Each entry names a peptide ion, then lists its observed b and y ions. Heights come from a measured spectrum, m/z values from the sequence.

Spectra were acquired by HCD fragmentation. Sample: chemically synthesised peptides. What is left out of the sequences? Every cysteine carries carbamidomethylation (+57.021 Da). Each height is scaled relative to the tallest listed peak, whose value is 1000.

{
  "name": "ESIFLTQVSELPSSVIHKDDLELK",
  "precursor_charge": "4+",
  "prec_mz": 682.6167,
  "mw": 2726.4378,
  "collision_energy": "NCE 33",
  "m_z": [147.113, 217.082, 260.197, 330.166, 477.234, 494.272, 502.324, 590.318, 648.862, 692.378, 732.377, 740.904, 797.446, 819.425, 860.472, 861.967, 905.483, 918.493, 955.017, 997.531, 1110.615],
  "RelativeIntensity": [176, 201, 190, 111, 64, 214, 55, 60, 49, 117, 87, 1000, 176, 79, 111, 106, 317, 49, 99, 125, 55],
  "ion": ["y1", "b2", "y2", "b3", "b4", "y13+++", "y4", "b5", "y11++", "y12++", "y6", "y13++", "y14++", "b7", "y7", "y15++", "y16++", "b8", "y17++", "y8", "y9"]
}

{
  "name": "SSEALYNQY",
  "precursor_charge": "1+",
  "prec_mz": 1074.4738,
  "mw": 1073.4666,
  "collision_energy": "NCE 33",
  "m_z": [175.071, 182.081, 304.114, 310.140, 375.151, 424.183, 488.235, 651.298, 765.341, 893.400],
  "RelativeIntensity": [172, 26, 438, 184, 1000, 96, 337, 72, 17, 32],
  "ion": ["b2", "y1", "b3", "y2", "b4", "y3", "b5", "b6", "b7", "b8"]
}

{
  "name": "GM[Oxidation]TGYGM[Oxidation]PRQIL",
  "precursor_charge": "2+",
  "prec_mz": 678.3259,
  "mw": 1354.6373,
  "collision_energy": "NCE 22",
  "m_z": [132.102, 205.064, 245.186, 306.112, 363.133, 373.245, 497.263, 525.774, 526.197, 529.346, 556.237, 576.298, 583.218, 612.779, 626.398, 649.815, 730.253, 773.434, 830.455, 983.407, 993.519, 1050.540, 1111.466, 1151.588],
  "RelativeIntensity": [18, 344, 93, 234, 91, 40, 27, 11, 239, 15, 160, 604, 41, 1000, 949, 64, 371, 123, 704, 43, 272, 443, 84, 493],
  "ion": ["y1", "b2", "y2", "b3", "b4", "y3", "y8++", "y9++", "b5", "y4", "b10++", "y10++", "b6", "b11++", "y5", "y11++", "b7", "y6", "y7", "b9", "y8", "y9", "b10", "y10"]
}

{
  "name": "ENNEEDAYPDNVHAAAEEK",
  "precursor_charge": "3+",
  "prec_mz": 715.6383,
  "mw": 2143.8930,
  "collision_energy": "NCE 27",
  "m_z": [147.113, 244.093, 276.155, 358.136, 476.235, 487.178, 542.257, 547.272, 590.783, 618.309, 672.315, 707.833, 755.368, 765.347, 829.868, 894.390, 951.411, 1083.506, 1180.559],
  "RelativeIntensity": [40, 142, 87, 56, 32, 42, 33, 26, 1000, 57, 394, 249, 117, 272, 187, 43, 76, 41, 290],
  "ion": ["y1", "b2", "y2", "b3", "y4", "b4", "y10++", "y5", "y11++", "y6", "y12++", "y13++", "y7", "y14++", "y15++", "y16++", "y17++", "y10", "y11"]
}

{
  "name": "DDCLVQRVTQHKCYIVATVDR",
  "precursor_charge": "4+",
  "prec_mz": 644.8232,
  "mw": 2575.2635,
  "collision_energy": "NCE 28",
  "m_z": [175.119, 195.111, 231.061, 245.635, 281.153, 290.146, 330.687, 389.214, 391.092, 444.206, 490.262, 504.176, 561.299, 601.947, 612.824, 615.997, 658.683, 660.367, 672.664, 681.353, 691.706, 729.400, 740.870, 745.383, 773.452, 782.744, 795.906, 845.441, 902.417, 936.515, 958.959, 1008.493, 1096.546],
  "RelativeIntensity": [281, 27, 192, 43, 51, 67, 35, 168, 232, 72, 510, 70, 1000, 73, 112, 52, 278, 684, 63, 143, 389, 379, 145, 112, 81, 392, 88, 81, 124, 53, 175, 54, 55],
  "ion": ["y1", "y3++", "b2", "y4++", "y5++", "y2", "y6++", "y3", "b3", "b7++", "y4", "b4", "y5", "b14+++", "y10++", "y15+++", "y16+++", "y6", "b16+++", "y11++", "y17+++", "y18+++", "b12++", "y12++", "y7", "y19+++", "y13++", "y14++", "b14++", "y8", "b15++", "b16++", "y9"]
}

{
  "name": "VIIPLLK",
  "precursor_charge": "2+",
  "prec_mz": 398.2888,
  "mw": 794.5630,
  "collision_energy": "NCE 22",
  "m_z": [147.113, 213.160, 235.670, 260.197, 292.213, 326.244, 348.755, 373.281, 423.297, 470.334, 536.381, 583.418, 696.502],
  "RelativeIntensity": [21, 489, 5, 57, 42, 52, 9, 16, 4, 494, 4, 1000, 174],
  "ion": ["y1", "b2", "y4++", "y2", "y5++", "b3", "y6++", "y3", "b4", "y4", "b5", "y5", "y6"]
}

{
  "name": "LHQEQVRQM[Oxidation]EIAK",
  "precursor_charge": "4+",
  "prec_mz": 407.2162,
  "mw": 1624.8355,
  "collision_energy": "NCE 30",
  "m_z": [147.113, 218.150, 251.150, 254.629, 318.659, 331.234, 340.518, 379.209, 446.239, 446.243, 460.277, 495.774, 508.251, 510.273, 559.803, 583.790, 607.312, 636.310, 648.312, 735.371, 735.378],
  "RelativeIntensity": [651, 787, 1000, 38, 22, 280, 22, 386, 382, 382, 99, 351, 262, 400, 97, 90, 39, 128, 82, 24, 24],
  "ion": ["y1", "y2", "b2", "b4++", "b5++", "y3", "b8+++", "b3", "y7++", "b7++", "y4", "y8++", "b4", "b8++", "y9++", "b9++", "y5", "b5", "b10++", "y6", "b6"]
}

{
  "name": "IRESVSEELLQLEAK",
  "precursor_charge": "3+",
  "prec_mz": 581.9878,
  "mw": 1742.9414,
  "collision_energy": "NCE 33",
  "m_z": [147.113, 218.150, 243.637, 270.192, 293.171, 294.671, 336.687, 347.193, 351.213, 399.235, 401.209, 407.755, 460.277, 465.730, 486.267, 522.272, 578.814, 585.336, 588.335, 642.843, 672.367, 673.364, 699.385, 701.419, 763.907, 801.410, 814.503, 930.453, 943.546, 1043.537, 1072.589, 1156.621, 1159.620, 1284.679],
  "RelativeIntensity": [237, 387, 8, 30, 7, 16, 47, 217, 79, 29, 46, 31, 467, 118, 150, 46, 16, 433, 601, 11, 270, 72, 15, 889, 5, 524, 319, 1000, 140, 332, 25, 60, 18, 21],
  "ion": ["y1", "y2", "b4++", "b2", "b5++", "y5++", "b6++", "y3", "y6++", "b3", "b7++", "y7++", "y4", "b8++", "b4", "b9++", "b10++", "b5", "y5", "b11++", "b6", "y12++", "b12++", "y6", "b13++", "b7", "y7", "b8", "y8", "b9", "y9", "b10", "y10", "b11"]
}

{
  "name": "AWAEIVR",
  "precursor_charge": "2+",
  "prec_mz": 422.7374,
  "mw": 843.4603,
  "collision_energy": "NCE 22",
  "m_z": [175.119, 258.124, 274.187, 294.179, 329.161, 387.219, 387.271, 458.203, 516.314, 587.351, 773.430],
  "RelativeIntensity": [22, 365, 20, 11, 36, 81, 59, 10, 157, 1000, 18],
  "ion": ["y1", "b2", "y2", "y5++", "b3", "y6++", "y3", "b4", "y4", "y5", "y6"]
}

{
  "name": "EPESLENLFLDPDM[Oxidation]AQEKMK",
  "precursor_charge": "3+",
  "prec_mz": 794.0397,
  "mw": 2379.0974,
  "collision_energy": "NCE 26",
  "m_z": [147.113, 227.103, 441.215, 547.254, 556.261, 604.768, 661.310, 734.844, 791.386, 799.347, 848.408, 881.422, 912.431, 912.929, 969.471, 996.449, 1012.987, 1059.499, 1077.508, 1093.502, 1208.529, 1287.610, 1321.613],
  "RelativeIntensity": [83, 17, 55, 502, 15, 230, 243, 592, 261, 25, 560, 152, 65, 1000, 257, 47, 227, 47, 112, 296, 130, 18, 61],
  "ion": ["y1", "b2", "y7++", "y9++", "b5", "y10++", "y11++", "y12++", "y13++", "b7", "y14++", "y7", "b8", "y15++", "y16++", "y8", "y17++", "b9", "y18++", "y9", "y10", "b11", "y11"]
}